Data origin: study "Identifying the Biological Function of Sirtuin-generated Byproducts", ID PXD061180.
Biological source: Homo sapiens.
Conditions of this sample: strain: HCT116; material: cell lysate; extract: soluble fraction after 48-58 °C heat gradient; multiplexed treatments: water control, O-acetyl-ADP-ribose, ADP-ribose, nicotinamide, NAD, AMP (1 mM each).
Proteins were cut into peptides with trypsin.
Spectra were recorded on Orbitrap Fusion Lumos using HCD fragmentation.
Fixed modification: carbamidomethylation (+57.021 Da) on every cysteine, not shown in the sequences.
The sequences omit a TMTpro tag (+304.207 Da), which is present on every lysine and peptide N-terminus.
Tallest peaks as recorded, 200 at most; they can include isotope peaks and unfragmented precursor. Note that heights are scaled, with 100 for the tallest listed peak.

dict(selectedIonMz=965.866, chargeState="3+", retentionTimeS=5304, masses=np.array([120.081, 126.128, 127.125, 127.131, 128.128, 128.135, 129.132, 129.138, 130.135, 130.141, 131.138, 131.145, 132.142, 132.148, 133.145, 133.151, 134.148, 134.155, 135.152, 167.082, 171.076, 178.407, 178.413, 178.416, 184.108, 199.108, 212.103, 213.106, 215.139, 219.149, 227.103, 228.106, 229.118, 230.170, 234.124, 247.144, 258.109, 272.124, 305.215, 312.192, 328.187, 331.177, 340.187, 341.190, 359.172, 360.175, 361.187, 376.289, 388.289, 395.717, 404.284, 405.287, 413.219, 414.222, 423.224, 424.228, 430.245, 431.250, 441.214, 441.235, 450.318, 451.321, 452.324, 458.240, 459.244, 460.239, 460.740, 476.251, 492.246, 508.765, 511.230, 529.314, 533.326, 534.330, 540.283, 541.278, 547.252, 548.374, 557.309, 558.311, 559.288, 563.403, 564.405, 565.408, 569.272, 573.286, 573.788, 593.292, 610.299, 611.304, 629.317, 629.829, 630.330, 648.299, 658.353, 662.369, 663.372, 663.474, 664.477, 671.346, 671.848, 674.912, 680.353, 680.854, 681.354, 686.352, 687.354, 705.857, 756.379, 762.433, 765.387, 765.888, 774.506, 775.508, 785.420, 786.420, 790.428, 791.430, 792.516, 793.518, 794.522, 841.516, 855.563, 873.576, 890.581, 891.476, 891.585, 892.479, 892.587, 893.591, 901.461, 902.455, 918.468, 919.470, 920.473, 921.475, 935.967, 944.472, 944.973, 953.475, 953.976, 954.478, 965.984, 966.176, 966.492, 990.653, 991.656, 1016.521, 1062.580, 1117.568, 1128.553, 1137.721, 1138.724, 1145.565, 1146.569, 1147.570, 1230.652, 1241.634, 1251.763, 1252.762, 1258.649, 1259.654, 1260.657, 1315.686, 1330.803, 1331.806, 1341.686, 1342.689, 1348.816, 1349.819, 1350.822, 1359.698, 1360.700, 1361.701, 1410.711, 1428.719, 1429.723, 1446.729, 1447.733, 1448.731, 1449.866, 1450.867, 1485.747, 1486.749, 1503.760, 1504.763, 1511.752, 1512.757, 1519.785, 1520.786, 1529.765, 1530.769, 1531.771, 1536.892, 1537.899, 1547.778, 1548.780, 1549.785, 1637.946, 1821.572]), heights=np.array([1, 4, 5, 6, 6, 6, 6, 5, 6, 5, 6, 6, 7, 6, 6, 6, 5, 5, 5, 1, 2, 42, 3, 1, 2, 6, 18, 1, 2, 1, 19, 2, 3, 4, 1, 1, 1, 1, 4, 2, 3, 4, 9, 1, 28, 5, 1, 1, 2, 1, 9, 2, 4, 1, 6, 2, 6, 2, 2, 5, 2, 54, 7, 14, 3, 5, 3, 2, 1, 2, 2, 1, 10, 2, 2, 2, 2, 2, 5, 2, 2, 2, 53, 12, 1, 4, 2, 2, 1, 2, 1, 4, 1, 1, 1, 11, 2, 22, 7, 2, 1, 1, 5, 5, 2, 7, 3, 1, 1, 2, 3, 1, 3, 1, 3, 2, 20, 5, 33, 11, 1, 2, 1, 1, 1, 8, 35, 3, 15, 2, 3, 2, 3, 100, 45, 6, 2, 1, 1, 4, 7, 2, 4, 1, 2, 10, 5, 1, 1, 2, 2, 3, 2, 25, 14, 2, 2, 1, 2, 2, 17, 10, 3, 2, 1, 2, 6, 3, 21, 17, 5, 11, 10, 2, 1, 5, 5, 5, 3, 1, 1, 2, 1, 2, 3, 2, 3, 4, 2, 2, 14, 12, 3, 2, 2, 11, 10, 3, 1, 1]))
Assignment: VEEQEPELTSTPNFVVEVIK (prob. 0.99)
Chemical formula: C118[13C]14H213N25[15N]4O42 | Monoisotopic mass: 2894.5774 Da | Intensity explained: 82% | Cleavages seen: 19 of 19 | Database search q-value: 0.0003 | Source protein: Complement component 1 Q subcomponent-binding protein, mitochondrial (C1QBP, Q07021) | Residues: 155-174 | Organism: Homo sapiens | Residues the ladder does not order: none
Labelled peaks: 120.08 -> F immonium, 126.13 -> tag reporter, 127.13 -> tag reporter, 127.13 -> tag reporter, 128.13 -> tag reporter, 128.14 -> tag reporter, 129.13 -> tag reporter, 129.14 -> tag reporter, 130.14 -> tag reporter, 130.14 -> tag reporter, 131.14 -> tag reporter, 131.15 -> tag reporter, 132.14 -> tag reporter, 132.15 -> tag reporter, 133.15 -> tag reporter, 133.15 -> tag reporter, 134.15 -> tag reporter, 134.16 -> tag reporter, 135.15 -> tag reporter, 184.11 -> int(PN-CO), 199.11 -> int(TP), 212.10 -> int(PN), 213.11 -> int(PN) isotope, 215.14 -> int(LT), 219.15 -> int(FV-CO), 227.10 -> int(EP), 228.11 -> int(EP) isotope, 229.12 -> int(VE), 247.14 -> int(FV), 258.11 -> int(EQ), 305.22 -> tag ion, 328.19 -> int(VVE), 340.19 -> int(PEL), 341.19 -> int(PEL) isotope, 359.17 -> int(PNF), 360.18 -> int(PNF) isotope, 361.19 -> int(NFV), 376.29 -> a1+, 404.28 -> b1+, 405.29 -> b1+ isotope, 441.24 -> int(PELT), 451.32 -> y1+, 452.32 -> y1+ isotope, 458.24 -> int(PNFV), 459.24 -> int(PNFV) isotope, 533.33 -> b2+, 534.33 -> b2+ isotope, 557.31 -> int(PNFVV), 558.31 -> int(PNFVV) isotope, 564.41 -> y2+, 565.41 -> y2+ isotope, 629.32 -> int(PELTST), 662.37 -> b3+, 663.37 -> b3+ isotope, 663.47 -> y3+, 664.48 -> y3+ isotope, 674.91 -> y9++, 686.35 -> int(PNFVVE), 687.35 -> int(PNFVVE) isotope, 762.43 -> a4+, 774.51 -> y4-H2O+, 775.51 -> y4-H2O+ isotope, 790.43 -> b4+, 791.43 -> b4+ isotope, 792.52 -> y4+, 793.52 -> y4+ isotope, 794.52 -> y4+ 2nd isotope, 873.58 -> y5-H2O+, 891.48 -> a5+, 891.59 -> y5+, 892.48 -> a5+ isotope, 892.59 -> y5+ isotope, 893.59 -> y5+ 2nd isotope, 901.46 -> b5-H2O+, 919.47 -> b5+, 920.47 -> b5+ isotope, 921.48 -> b5+ 2nd isotope, 990.65 -> y6+, 991.66 -> y6+ isotope, 1016.52 -> b6+, 1117.57 -> a7+, 1137.72 -> y7+, 1138.72 -> y7+ isotope, 1145.57 -> b7+, 1146.57 -> b7+ isotope, 1147.57 -> b7+ 2nd isotope, 1230.65 -> a8+, 1241.63 -> b8-NH3+, 1251.76 -> y8+, 1252.76 -> y8+ isotope, 1258.65 -> b8+, 1259.65 -> b8+ isotope, 1260.66 -> b8+ 2nd isotope, 1330.80 -> y9-H2O+, 1331.81 -> y9-H2O+ isotope, 1341.69 -> b9-H2O+, 1342.69 -> b9-H2O+ isotope, 1348.82 -> y9+, 1349.82 -> y9+ isotope, 1350.82 -> y9+ 2nd isotope, 1359.70 -> b9+, 1360.70 -> b9+ isotope, 1361.70 -> b9+ 2nd isotope, 1428.72 -> b10-H2O+, 1429.72 -> b10-H2O+ isotope, 1446.73 -> b10+, 1447.73 -> b10+ isotope, 1448.73 -> b10+ 2nd isotope, 1449.87 -> y10+, 1450.87 -> y10+ isotope, 1519.79 -> a11+, 1520.79 -> a11+ isotope, 1529.77 -> b11-H2O+, 1530.77 -> b11-H2O+ isotope, 1531.77 -> b11-H2O+ 2nd isotope, 1536.89 -> y11+, 1537.90 -> y11+ isotope, 1547.78 -> b11+, 1548.78 -> b11+ isotope, 1549.79 -> b11+ 2nd isotope, 1637.95 -> y12+